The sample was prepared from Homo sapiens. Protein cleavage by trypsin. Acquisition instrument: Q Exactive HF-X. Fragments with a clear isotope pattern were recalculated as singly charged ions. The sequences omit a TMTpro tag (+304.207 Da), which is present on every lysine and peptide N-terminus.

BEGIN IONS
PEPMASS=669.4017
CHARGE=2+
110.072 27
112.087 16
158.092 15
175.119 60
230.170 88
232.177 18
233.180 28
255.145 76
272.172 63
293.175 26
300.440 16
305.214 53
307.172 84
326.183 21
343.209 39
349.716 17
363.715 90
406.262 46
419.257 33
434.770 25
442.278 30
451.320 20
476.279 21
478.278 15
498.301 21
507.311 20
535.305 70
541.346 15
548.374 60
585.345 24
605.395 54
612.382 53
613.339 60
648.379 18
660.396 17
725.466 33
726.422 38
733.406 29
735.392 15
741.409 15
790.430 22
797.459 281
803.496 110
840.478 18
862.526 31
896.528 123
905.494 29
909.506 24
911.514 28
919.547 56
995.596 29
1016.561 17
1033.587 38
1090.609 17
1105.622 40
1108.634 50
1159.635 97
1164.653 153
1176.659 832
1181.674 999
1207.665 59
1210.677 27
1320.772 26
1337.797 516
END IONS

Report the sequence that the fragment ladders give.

The precursor ion (m/z 669.4017, charge 2+) has a neutral mass of 1336.789 Da.

y fragments, read from the C-terminus, starting with one water and one proton (19.018):
y1 175.119: +156.101 = R
y2 272.172: +97.053 = P
y3 343.209: +71.037 = A
y4 442.278: +99.069 = V
y5 541.346: +99.068 = V
y6 612.382: +71.036 = A
y7 725.466: +113.084 = L/I
y8 862.526: +137.060 = H
y9 919.547: +57.021 = G
Gap between the last y ion and the whole peptide (MH+): 418.25 = N with the terminal +304.21

For the b series, read from the N-terminus and start from a proton (1.007):
b1 419.257: +418.250 = N with the terminal +304.21
b2 476.279: +57.022 = G
b3 613.339: +137.060 = H
b4 726.422: +113.083 = L/I
b5 797.459: +71.037 = A
b6 896.528: +99.069 = V
b7 995.596: +99.068 = V
MH+ minus water minus the last b ion: 324.19 = a stretch of undetermined residues

NGHLAVVAPR is the matched peptide, and its calculated mass is 1336.790 Da. The ladders do not distinguish L from I.

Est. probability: 0.99
Fragment annotation:
| m/z | ion |
|---|---|
| 1337.797 | parent |
| 797.459 | b5 |
| 896.528 | b6 |
| 255.145 | y2-NH3 |
| 272.172 | y2 |
| 175.119 | y1 |
| 613.339 | b3 |
| 919.547 | y9 |
| 305.214 | intact tag |
| 612.382 | y6 |
| 343.209 | y3 |
| 726.422 | b4 |
| 725.466 | y7 |
| 419.257 | b1 |
| 862.526 | y8 |
| 442.278 | y4 |
| 995.596 | b7 |
| 110.072 | immonium H |
| 585.345 | a3 |
| 326.183 | y3-NH3 |
| 498.301 | b7 2+ |
| 476.279 | b2 |
| 660.396 | parent-H2O 2+ |
| 112.087 | immonium R-NH3 |
| 541.346 | y5 |
| 158.092 | y1-NH3 |